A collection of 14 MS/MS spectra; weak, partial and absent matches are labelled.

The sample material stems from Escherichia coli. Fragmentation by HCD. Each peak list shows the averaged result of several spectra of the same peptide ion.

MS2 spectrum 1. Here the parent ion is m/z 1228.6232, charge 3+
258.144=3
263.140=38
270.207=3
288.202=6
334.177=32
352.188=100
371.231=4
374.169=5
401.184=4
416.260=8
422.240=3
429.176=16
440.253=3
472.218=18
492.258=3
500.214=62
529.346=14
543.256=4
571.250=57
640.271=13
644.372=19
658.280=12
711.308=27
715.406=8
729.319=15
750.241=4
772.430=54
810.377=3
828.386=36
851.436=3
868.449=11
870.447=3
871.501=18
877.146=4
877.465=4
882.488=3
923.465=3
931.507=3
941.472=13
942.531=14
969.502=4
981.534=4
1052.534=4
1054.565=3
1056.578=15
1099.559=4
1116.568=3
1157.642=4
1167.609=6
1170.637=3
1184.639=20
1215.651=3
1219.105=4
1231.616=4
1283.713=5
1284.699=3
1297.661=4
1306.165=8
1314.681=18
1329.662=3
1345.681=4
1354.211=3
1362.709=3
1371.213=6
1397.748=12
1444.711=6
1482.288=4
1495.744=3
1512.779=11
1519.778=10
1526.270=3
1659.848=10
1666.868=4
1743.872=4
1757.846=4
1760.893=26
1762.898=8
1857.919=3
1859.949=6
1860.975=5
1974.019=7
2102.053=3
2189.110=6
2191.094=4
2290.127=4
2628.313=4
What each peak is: 258.144 -> SAV internal, 288.202 -> y2, 371.231 -> SAVI internal, 401.184 -> a4, 416.260 -> y3, 429.176 -> b4, 440.253 -> PQLT internal, 472.218 -> a5, 500.214 -> b5, 529.346 -> y4, 543.256 -> a6, 571.250 -> b6, 640.271 -> b7-H2O, 644.372 -> y5, 658.280 -> b7, 711.308 -> b8-H2O, 715.406 -> y6, 729.319 -> b8, 772.430 -> y7, 810.377 -> b9-H2O, 828.386 -> b9, 871.501 -> y8, 923.465 -> b10-H2O, 941.472 -> b10, 942.531 -> y9, 1052.534 -> y19++, 1054.565 -> b11, 1056.578 -> y10, 1167.609 -> y11-NH3, 1184.639 -> y11, 1283.713 -> y12, 1284.699 -> y12 isotope, 1397.748 -> y13, 1495.744 -> y14-NH3, 1512.779 -> y14, 1659.848 -> y15, 1743.872 -> y16-NH3, 1760.893 -> y16, 1859.949 -> y17, 1860.975 -> y17 isotope, 2191.094 -> y20, 2628.313 -> b25
Likeliest peptide: Q(pyro)YGPAASAVILPQLTSQ(deam)N(deam)VTFDNVQNAVGADLQIR (55%) / Q(pyro)YGPAASAVILPQ(deam)LTSQN(deam)VTFDNVQNAVGADLQIR (40%)
The doubt is over which residue is modified.

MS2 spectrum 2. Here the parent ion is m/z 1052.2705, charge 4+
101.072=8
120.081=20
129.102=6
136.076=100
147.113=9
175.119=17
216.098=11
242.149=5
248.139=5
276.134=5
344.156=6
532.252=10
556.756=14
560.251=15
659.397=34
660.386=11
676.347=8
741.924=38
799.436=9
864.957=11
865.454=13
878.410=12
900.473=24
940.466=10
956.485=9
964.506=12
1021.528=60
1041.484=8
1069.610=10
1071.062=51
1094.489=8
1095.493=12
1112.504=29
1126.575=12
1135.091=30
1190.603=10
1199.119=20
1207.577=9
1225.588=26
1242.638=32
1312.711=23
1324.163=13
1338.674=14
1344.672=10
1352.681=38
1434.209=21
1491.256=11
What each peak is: 101.072 -> a1, 120.081 -> F immonium, 136.076 -> Y immonium, 175.119 -> y1, 216.098 -> SQ internal, 248.139 -> a2, 276.134 -> b2, 344.156 -> SQQ internal, 560.251 -> b5-NH3, 676.347 -> b6, 741.924 -> y14++, 799.436 -> y15++, 864.957 -> y16++, 865.454 -> y16++ isotope, 878.410 -> b8, 900.473 -> y17++, 964.506 -> y18++, 1069.610 -> y10, 1094.489 -> b10-H2O, 1095.493 -> b10-NH3, 1112.504 -> b10, 1126.575 -> y21-H2O++, 1190.603 -> y22-H2O++, 1207.577 -> b11-H2O, 1225.588 -> b11, 1338.674 -> b12, 1344.672 -> y25-NH3++, 1491.256 -> y27++
Likeliest peptide: QFGPFVSDYAILYGYSQQVN(deam)QAMDSGLRPVVDSVNAIR (75%) / QFGPFVSDYAILYGYSQ(deam)QVNQAMDSGLRPVVDSVNAIR (10%)
The doubt is over which residue is modified.

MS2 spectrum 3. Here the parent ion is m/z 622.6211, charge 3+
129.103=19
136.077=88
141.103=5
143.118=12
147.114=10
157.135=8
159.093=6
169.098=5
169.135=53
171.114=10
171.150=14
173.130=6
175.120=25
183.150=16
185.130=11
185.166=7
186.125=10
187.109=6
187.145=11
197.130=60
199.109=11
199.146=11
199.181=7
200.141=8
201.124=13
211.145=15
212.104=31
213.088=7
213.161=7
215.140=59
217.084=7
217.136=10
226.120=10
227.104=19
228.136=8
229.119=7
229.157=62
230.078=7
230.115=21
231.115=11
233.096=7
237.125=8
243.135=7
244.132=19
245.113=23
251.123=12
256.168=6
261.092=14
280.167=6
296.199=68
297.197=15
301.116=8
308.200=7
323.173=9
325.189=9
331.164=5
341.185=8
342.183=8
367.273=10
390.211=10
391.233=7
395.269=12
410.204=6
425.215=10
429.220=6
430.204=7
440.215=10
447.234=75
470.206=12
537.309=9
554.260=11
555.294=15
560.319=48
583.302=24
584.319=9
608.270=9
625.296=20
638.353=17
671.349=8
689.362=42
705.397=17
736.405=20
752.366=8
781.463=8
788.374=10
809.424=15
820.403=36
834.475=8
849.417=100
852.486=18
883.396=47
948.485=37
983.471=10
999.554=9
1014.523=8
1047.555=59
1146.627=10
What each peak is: 136.077 -> Y immonium, 175.120 -> y1, 231.115 -> a2, 301.116 -> DNA internal, 325.189 -> PNI internal, 390.211 -> y3, 429.220 -> y4-H2O, 430.204 -> y4-NH3, 440.215 -> PNID internal, 447.234 -> y4, 470.206 -> b4, 554.260 -> PNIDN internal, 560.319 -> y5, 625.296 -> PNIDNA internal, 671.349 -> y6-H2O, 689.362 -> y6, 820.403 -> y7, 883.396 -> b8, 983.471 -> y8
Likeliest peptide: Q(pyro)FPNIDNAYMELGTNR (99%)

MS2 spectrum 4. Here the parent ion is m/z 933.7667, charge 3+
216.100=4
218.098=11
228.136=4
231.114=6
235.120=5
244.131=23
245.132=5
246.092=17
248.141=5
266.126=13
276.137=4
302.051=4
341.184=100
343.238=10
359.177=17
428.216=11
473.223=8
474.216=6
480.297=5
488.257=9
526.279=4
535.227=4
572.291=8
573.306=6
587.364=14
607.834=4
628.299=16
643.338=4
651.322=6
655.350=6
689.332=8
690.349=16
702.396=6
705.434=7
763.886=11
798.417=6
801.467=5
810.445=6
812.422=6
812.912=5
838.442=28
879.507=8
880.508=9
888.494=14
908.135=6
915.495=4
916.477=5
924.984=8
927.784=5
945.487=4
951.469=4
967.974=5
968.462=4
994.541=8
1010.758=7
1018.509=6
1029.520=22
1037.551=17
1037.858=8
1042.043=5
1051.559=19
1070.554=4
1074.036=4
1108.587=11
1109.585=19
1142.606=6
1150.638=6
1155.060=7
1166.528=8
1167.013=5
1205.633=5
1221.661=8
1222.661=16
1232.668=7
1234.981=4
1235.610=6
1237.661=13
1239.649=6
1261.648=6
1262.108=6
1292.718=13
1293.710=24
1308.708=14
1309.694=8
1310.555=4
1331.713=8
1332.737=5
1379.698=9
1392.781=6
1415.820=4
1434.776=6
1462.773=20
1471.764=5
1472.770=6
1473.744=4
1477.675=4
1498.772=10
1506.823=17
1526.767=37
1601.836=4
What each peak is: 248.141 -> a2, 276.137 -> b2, 473.223 -> b4-H2O, 526.279 -> y9++, 587.364 -> y5, 702.396 -> y6, 801.467 -> y7, 888.494 -> y8, 927.784 -> precursor-H2O+++, 968.462 -> y17++, 1051.559 -> y9, 1150.638 -> y10, 1155.060 -> y21++, 1237.661 -> y11, 1308.708 -> y12, 1309.694 -> y12 isotope, 1310.555 -> b12-H2O, 1471.764 -> y13, 1472.770 -> y13 isotope
Likeliest peptide: QFNTGSQTADN(deam)YYASVYSVDQGVKR (50%) / QFN(deam)TGSQTADNYYASVYSVDQGVKR (45%)
The doubt is over which residue is modified.

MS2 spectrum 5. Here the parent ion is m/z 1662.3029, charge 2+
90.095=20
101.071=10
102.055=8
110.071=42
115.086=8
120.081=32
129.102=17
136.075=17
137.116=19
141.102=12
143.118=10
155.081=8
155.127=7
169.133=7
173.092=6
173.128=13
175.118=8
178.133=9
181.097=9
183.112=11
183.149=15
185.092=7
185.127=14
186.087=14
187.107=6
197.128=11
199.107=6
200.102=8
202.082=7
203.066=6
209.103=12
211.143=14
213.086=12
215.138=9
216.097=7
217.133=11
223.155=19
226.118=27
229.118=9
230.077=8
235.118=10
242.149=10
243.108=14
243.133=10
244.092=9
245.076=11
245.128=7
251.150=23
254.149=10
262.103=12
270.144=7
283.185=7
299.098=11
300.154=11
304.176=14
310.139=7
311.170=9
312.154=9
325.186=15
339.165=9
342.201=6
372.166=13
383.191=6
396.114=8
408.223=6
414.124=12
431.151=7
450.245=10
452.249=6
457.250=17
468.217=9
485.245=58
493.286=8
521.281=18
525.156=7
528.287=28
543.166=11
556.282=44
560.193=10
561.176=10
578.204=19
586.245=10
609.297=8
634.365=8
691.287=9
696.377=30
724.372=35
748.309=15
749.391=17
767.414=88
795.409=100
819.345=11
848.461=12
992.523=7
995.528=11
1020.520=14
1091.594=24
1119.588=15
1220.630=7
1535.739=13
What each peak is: 101.071 -> Q immonium, 102.055 -> E immonium, 200.102 -> AAG internal, 202.082 -> GGS internal, 242.149 -> AGL internal, 243.108 -> NAG internal, 244.092 -> y2-H2O, 245.076 -> y2-NH3, 262.103 -> y2, 311.170 -> APAA internal, 325.186 -> PQV internal, 457.250 -> a5, 468.217 -> b5-NH3, 485.245 -> b5, 528.287 -> a6, 556.282 -> b6, 560.193 -> y6-H2O, 561.176 -> y6-NH3, 578.204 -> y6, 691.287 -> y7, 696.377 -> a8, 724.372 -> b8, 748.309 -> y8, 767.414 -> a9, 795.409 -> b9, 819.345 -> y9, 992.523 -> a11, 1020.520 -> b11, 1091.594 -> a12, 1119.588 -> b12, 1220.630 -> b13, 1535.739 -> b16
Likeliest peptide: RAAGEAPAAPQVTAEDASASLAELLNAGLGGSDNE (90%)

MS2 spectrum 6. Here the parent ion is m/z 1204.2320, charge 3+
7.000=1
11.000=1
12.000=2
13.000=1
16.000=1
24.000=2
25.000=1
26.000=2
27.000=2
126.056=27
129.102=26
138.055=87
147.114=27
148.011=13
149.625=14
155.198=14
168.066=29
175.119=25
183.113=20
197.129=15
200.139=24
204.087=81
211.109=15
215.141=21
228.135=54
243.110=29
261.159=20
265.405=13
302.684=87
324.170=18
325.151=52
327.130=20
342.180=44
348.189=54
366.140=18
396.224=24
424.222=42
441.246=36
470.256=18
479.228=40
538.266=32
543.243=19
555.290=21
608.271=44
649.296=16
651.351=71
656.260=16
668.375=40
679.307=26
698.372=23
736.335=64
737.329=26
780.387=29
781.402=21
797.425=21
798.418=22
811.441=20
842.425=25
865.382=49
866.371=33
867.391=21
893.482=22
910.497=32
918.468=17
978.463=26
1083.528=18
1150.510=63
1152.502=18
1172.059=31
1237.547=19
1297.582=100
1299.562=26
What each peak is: 129.102 -> y1-H2O, 147.114 -> y1, 197.129 -> TI-H2O internal, 200.139 -> a2, 211.109 -> b2-NH3, 215.141 -> TI internal, 228.135 -> b2, 261.159 -> y2, 324.170 -> b3-H2O, 325.151 -> b3-NH3, 342.180 -> b3, 348.189 -> y3, 424.222 -> b4-NH3, 441.246 -> b4, 470.256 -> NLEL internal, 479.228 -> y4, 538.266 -> b5-NH3, 555.290 -> b5, 608.271 -> y5, 649.296 -> y12++, 651.351 -> b6-NH3, 668.375 -> b6, 679.307 -> y6, 736.335 -> y7, 737.329 -> y7 isotope, 780.387 -> b7-NH3, 781.402 -> b7-NH3 isotope, 797.425 -> b7, 865.382 -> y8, 866.371 -> y8 isotope, 893.482 -> b8-NH3, 910.497 -> b8, 978.463 -> y9, 1150.510 -> y11, 1297.582 -> y12
Likeliest peptide: QVNVNLELQQSSQN(deam)QVDSSTIFN(deam)GIEGAEMSNK (98%)

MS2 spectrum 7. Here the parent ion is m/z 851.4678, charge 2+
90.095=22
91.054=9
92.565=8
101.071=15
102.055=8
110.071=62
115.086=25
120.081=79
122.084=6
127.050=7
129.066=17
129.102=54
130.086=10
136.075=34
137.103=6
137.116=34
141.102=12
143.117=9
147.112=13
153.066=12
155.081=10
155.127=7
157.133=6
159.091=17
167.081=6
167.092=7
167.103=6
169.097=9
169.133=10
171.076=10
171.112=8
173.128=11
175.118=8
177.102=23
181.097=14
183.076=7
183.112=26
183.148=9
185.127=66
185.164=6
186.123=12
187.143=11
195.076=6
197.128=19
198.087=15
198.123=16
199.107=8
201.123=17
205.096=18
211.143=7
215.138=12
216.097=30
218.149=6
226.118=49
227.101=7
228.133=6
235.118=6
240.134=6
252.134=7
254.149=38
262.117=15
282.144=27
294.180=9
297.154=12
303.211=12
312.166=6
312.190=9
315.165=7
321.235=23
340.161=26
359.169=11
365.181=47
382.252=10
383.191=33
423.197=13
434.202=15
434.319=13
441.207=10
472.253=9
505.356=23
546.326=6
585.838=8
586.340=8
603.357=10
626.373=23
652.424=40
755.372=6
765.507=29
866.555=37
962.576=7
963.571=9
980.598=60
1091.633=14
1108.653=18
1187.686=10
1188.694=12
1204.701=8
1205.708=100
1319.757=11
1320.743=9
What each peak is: 101.071 -> a1, 120.081 -> F immonium, 175.118 -> y1, 183.076 -> b2-NH3, 282.144 -> b3-NH3, 303.211 -> y2, 383.191 -> b4-NH3, 546.326 -> y9++, 585.838 -> y10-H2O++, 586.340 -> y10-NH3++, 963.571 -> y8, 1091.633 -> y9, 1188.694 -> y10
Likeliest peptide: QAVTNPQN(deam)TLFAIKR (80%) / QAVTN(deam)PQNTLFAIKR (5%)
The doubt is over which residue is modified.

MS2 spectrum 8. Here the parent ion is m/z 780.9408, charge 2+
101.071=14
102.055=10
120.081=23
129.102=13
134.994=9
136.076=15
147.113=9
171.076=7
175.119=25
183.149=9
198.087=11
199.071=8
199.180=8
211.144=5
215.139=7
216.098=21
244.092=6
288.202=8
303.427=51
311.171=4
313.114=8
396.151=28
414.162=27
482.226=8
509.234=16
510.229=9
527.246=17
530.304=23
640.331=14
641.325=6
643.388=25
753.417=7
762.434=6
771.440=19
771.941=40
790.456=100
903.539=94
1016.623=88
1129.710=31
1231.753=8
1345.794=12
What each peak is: 101.071 -> a1, 120.081 -> F immonium, 175.119 -> y1, 198.087 -> b2-H2O, 199.071 -> b2-NH3, 215.139 -> TL internal, 216.098 -> b2, 288.202 -> y2, 313.114 -> b3-H2O, 414.162 -> b4-H2O, 527.246 -> b5-H2O, 530.304 -> y4, 640.331 -> b6-H2O, 641.325 -> b6-H2O isotope, 643.388 -> y5, 753.417 -> b7-H2O, 771.941 -> precursor-H2O++, 790.456 -> y6, 903.539 -> y7, 1016.623 -> y8, 1129.710 -> y9, 1345.794 -> y11
Likeliest peptide: QSN(deam)TLLIFINQIR (99%)

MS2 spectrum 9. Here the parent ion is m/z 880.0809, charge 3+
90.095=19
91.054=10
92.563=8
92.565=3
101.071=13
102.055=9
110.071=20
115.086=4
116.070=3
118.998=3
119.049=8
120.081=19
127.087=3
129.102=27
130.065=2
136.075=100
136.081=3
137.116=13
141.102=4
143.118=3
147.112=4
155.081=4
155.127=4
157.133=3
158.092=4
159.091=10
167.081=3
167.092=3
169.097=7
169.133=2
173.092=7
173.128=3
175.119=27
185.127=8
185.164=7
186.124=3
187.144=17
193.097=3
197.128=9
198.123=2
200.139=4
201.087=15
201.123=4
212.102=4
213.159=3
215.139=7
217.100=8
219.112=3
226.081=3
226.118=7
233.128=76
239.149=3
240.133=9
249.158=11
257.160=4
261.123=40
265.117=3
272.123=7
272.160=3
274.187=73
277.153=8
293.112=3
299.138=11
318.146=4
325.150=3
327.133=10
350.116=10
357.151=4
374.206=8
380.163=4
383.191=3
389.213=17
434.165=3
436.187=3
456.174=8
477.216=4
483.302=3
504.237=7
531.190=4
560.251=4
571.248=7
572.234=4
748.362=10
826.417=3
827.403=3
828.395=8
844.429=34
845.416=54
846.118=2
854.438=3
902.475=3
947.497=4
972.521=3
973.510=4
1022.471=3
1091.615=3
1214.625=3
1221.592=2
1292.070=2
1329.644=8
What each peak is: 101.071 -> Q immonium, 102.055 -> E immonium, 120.081 -> F immonium, 136.075 -> Y immonium, 158.092 -> y1-NH3, 175.119 -> y1, 217.100 -> LC internal, 233.128 -> a2, 249.158 -> YL-CO internal, 257.160 -> y2-NH3, 261.123 -> b2, 265.117 -> TY internal, 274.187 -> y2, 277.153 -> YL internal, 293.112 -> YE internal, 299.138 -> YY-CO internal, 318.146 -> LCT internal, 327.133 -> YY internal, 357.151 -> NNQ internal, 374.206 -> b3, 380.163 -> YLC internal, 389.213 -> y3, 456.174 -> YYE internal, 477.216 -> b4, 504.237 -> y4, 531.190 -> CTYY internal, 560.251 -> b5-H2O, 572.234 -> PPFN(deam)D internal, 748.362 -> y6, 827.403 -> y7-H2O, 828.395 -> y7-NH3, 845.416 -> y7, 973.510 -> y8, 1022.471 -> y16-NH3++, 1329.644 -> y11
Likeliest peptide: PYLCTYYYEINNQKPPFN(deam)DVR (98%)

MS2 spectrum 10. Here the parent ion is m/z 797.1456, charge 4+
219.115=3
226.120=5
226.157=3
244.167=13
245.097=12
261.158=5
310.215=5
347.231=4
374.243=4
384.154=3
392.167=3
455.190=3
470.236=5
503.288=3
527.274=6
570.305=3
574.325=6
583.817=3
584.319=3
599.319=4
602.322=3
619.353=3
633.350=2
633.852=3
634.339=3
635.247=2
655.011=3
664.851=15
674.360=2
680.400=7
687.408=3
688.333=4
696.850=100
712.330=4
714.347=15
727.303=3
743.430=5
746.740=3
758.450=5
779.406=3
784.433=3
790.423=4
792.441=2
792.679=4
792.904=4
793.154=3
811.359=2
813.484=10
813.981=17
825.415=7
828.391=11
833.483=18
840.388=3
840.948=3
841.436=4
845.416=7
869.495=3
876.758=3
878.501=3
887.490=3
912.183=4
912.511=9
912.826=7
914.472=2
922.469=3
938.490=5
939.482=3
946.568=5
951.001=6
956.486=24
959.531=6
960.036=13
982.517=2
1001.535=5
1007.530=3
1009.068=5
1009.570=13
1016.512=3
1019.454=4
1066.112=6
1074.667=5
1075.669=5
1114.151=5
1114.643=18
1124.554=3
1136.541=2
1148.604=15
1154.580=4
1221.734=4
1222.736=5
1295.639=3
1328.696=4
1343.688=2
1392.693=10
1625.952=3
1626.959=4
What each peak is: 226.157 -> y2-H2O, 244.167 -> y2, 384.154 -> b4, 455.190 -> b5, 599.319 -> y12-NH3++, 674.360 -> y6, 712.330 -> b7, 790.423 -> y15++, 792.904 -> precursor-NH3++++, 793.154 -> precursor-NH3++++ isotope, 825.415 -> b8, 840.948 -> y16++, 841.436 -> y16++ isotope, 922.469 -> y17++, 938.490 -> b9, 939.482 -> b9 isotope, 951.001 -> y18++, 1007.530 -> b10-H2O, 1016.512 -> y19++, 1124.554 -> y21++, 1154.580 -> b11
Likeliest peptide: Q(pyro)SGQAKEILSEMGYTHVENAGGLKDIAMPK (90%)

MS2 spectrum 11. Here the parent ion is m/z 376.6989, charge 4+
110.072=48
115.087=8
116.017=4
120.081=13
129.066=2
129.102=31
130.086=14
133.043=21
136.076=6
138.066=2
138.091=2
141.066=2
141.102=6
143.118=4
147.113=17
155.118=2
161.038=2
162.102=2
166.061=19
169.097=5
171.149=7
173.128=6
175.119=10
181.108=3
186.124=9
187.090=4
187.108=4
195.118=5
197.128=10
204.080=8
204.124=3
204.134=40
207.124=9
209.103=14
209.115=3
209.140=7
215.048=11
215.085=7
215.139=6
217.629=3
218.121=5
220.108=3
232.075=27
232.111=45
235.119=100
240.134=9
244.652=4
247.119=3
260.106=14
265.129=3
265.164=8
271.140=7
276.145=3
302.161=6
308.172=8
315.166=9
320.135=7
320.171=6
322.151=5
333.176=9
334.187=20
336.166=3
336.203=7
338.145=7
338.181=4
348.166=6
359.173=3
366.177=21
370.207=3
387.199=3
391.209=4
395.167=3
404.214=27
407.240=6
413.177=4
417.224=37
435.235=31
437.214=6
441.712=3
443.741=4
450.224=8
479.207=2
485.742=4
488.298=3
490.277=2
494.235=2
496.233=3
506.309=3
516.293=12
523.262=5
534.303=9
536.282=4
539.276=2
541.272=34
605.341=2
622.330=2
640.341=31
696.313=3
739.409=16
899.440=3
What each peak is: 110.072 -> H immonium, 129.102 -> y1-H2O, 130.086 -> y1-NH3, 133.043 -> C(cam) immonium, 147.113 -> y1, 181.108 -> HA-CO internal, 186.124 -> y2-H2O, 187.108 -> y2-NH3, 204.080 -> AC(cam)-CO internal, 204.134 -> y2, 207.124 -> a2, 209.103 -> HA internal, 209.115 -> b4-H2O++, 218.121 -> b4++, 232.075 -> AC(cam) internal, 232.111 -> C(cam)V-CO internal, 235.119 -> b2, 260.106 -> C(cam)V internal, 271.140 -> y5++, 308.172 -> VHA internal, 315.166 -> y3-H2O, 320.135 -> HAE-H2O internal, 320.171 -> HVT-H2O internal, 333.176 -> y3, 334.187 -> b3, 336.203 -> VVH internal, 338.145 -> HAE internal, 338.181 -> HVT internal, 359.173 -> C(cam)VV internal, 370.207 -> y7++, 391.209 -> b11+++, 395.167 -> HAEG internal, 404.214 -> y4, 407.240 -> a4, 417.224 -> b4-H2O, 435.235 -> b4, 437.214 -> VHAE internal, 441.712 -> y8-NH3++, 450.224 -> y8++, 485.742 -> y9++, 496.233 -> C(cam)VVH internal, 506.309 -> a5, 516.293 -> b5-H2O, 523.262 -> y5-H2O, 534.303 -> b5, 541.272 -> y5, 605.341 -> b6, 622.330 -> y6-H2O, 640.341 -> y6, 739.409 -> y7, 899.440 -> y8
Likeliest peptide: PHVTVAC(cam)VVHAEGK (99%)

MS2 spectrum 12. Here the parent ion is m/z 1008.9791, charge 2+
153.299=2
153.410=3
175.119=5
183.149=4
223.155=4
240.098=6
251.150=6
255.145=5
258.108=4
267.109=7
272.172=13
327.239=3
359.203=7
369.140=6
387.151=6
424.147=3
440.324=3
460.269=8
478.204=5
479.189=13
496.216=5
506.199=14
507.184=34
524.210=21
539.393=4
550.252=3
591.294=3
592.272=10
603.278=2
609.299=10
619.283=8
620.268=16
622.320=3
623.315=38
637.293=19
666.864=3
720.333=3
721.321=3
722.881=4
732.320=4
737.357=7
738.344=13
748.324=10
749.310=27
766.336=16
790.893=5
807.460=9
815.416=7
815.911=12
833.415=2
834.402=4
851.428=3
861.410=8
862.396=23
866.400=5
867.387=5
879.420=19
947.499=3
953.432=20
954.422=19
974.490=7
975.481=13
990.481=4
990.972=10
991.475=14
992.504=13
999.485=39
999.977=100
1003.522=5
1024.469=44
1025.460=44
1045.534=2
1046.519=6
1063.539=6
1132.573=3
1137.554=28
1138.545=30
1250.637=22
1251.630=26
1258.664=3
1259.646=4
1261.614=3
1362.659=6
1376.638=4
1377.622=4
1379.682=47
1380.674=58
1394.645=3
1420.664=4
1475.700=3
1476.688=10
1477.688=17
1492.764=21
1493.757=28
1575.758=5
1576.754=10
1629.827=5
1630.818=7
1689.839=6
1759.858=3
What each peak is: 175.119 -> y1, 223.155 -> HI-CO internal, 240.098 -> b2-H2O, 251.150 -> HI internal, 255.145 -> y2-NH3, 258.108 -> b2, 267.109 -> EH internal, 272.172 -> y2, 359.203 -> y3, 369.140 -> b3-H2O, 387.151 -> b3, 496.216 -> a4, 506.199 -> b4-H2O, 507.184 -> b4-NH3, 524.210 -> b4, 609.299 -> a5, 619.283 -> b5-H2O, 620.268 -> b5-NH3, 623.315 -> y5, 637.293 -> b5, 720.333 -> y6-H2O, 721.321 -> y6-NH3, 738.344 -> y6, 748.324 -> b6-H2O, 749.310 -> b6-NH3, 766.336 -> b6, 815.911 -> y14++, 851.428 -> a7, 861.410 -> b7-H2O, 862.396 -> b7-NH3, 867.387 -> y7, 879.420 -> b7, 954.422 -> y8, 974.490 -> b8-H2O, 975.481 -> b8-NH3, 992.504 -> b8, 999.977 -> precursor-H2O++, 1025.460 -> y9, 1045.534 -> b9-H2O, 1046.519 -> b9-NH3, 1063.539 -> b9, 1132.573 -> b10-H2O, 1138.545 -> y10, 1251.630 -> y11, 1261.614 -> b11-H2O, 1362.659 -> y12-H2O, 1376.638 -> b12-H2O, 1377.622 -> b12-NH3, 1380.674 -> y12, 1394.645 -> b12, 1493.757 -> y13, 1630.818 -> y14, 1759.858 -> y15
Likeliest peptide: QEEHIELIASEN(deam)YTSPR (99%)

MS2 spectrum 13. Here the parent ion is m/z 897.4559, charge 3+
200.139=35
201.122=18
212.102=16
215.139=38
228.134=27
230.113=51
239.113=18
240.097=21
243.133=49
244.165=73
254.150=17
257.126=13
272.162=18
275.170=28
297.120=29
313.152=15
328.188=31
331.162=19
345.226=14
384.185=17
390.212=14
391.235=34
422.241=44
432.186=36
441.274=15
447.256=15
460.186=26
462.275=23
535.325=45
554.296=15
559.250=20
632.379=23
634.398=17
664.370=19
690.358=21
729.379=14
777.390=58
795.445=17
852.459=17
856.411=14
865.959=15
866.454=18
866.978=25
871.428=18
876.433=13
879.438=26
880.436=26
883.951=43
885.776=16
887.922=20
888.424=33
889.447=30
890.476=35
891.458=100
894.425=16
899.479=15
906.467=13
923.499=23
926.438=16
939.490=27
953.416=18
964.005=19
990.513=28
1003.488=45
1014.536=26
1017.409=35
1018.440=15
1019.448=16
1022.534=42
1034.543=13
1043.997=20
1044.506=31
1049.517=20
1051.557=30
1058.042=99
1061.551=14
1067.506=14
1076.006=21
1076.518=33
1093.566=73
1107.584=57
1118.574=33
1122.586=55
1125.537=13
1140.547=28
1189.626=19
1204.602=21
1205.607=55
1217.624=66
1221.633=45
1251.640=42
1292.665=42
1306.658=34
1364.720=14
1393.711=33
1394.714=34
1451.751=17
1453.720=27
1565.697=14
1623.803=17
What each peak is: 239.113 -> b2-H2O, 240.097 -> b2-NH3, 257.126 -> b2, 297.120 -> b3-NH3, 313.152 -> SPQ internal, 460.186 -> b4-NH3, 559.250 -> b5-NH3, 664.370 -> y11++, 890.476 -> y15-H2O++, 891.458 -> precursor-H2O+++, 899.479 -> y15++, 964.005 -> y16++, 1014.536 -> y17++, 1049.517 -> y18-NH3++, 1058.042 -> y18++, 1107.584 -> y19++, 1217.624 -> y21++
Likeliest peptide: QQGYVSTEELVEHFSVSPQTIRR (90%)

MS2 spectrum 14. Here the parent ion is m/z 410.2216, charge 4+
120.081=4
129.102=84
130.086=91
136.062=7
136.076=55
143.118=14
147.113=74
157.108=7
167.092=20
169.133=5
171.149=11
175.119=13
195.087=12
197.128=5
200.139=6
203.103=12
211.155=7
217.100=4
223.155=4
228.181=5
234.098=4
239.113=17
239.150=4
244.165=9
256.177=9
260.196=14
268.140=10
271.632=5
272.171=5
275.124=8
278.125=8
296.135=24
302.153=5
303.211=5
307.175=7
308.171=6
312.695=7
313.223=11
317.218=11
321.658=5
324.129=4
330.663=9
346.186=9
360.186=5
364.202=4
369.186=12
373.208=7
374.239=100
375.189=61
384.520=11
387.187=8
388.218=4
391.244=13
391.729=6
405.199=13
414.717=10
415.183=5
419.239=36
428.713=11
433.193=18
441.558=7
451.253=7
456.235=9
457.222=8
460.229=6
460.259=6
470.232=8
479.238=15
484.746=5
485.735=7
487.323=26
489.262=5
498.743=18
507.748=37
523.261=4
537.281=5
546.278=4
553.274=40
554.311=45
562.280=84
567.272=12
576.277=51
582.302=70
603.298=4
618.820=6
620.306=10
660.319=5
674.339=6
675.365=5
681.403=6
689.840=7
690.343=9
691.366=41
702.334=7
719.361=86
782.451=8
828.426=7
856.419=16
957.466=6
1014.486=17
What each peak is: 129.102 -> y1-H2O, 130.086 -> y1-NH3, 147.113 -> y1, 200.139 -> a2, 244.165 -> y5++, 260.196 -> y2, 317.218 -> y3, 374.239 -> y4, 487.323 -> y5, 567.272 -> b10-H2O++, 576.277 -> b10++, 689.840 -> b13++, 690.343 -> b13++ isotope
Likeliest peptide: QVAWHLEESAIGGLK (90%)